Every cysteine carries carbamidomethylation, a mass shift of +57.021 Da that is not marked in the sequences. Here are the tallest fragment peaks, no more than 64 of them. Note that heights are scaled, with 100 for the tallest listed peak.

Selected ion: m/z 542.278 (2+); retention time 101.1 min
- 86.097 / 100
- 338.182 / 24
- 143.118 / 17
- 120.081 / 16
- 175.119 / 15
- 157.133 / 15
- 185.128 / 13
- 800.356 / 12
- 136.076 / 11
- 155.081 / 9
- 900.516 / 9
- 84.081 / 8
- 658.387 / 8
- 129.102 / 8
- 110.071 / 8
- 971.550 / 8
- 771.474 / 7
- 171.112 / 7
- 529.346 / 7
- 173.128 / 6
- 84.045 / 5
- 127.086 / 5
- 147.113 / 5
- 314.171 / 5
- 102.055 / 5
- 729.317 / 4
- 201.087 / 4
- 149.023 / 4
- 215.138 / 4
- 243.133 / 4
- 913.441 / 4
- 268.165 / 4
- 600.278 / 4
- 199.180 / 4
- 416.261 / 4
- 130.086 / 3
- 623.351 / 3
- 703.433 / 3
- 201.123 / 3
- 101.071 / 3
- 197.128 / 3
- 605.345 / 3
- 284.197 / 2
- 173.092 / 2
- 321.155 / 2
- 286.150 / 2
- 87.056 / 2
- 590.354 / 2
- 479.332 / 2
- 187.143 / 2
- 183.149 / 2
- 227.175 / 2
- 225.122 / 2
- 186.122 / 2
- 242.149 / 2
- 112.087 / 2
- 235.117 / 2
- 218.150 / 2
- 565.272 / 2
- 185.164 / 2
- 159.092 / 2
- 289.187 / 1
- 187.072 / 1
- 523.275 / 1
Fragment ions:
86.097  Imm-L/I
338.182  y2
143.118  a2
120.081  Imm-F
175.119  y1
800.356  y6
136.076  Imm-Y
171.112  b2
84.045  Imm-E-H2O
102.055  Imm-E
729.317  y5
201.087  internal-AE
913.441  y7
600.278  y4
199.180  internal-II-CO
284.197  b3
173.092  internal-AE-CO
321.155  y2-NH3
227.175  internal-II
112.087  Imm-R-NH3
Possible peptides:
  GIIAEFDYR 0.99
PTMs: none
Elemental formula: C50H74N12O15
Explained intensity: 56%
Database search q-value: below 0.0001
Species: Schistosoma mansoni
Neutral mass: 1082.541 Da
Likely co-fragmented peptide: IAELELLQR, charge 2, m/z 542.82; its peaks: b2 185.128, b3 314.171, y3 416.261, y4 529.346, y5 658.387, y6 771.474, y7 900.516, y8 971.550

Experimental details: The sample material stems from Schistosoma mansoni. Proteolysis: trypsin.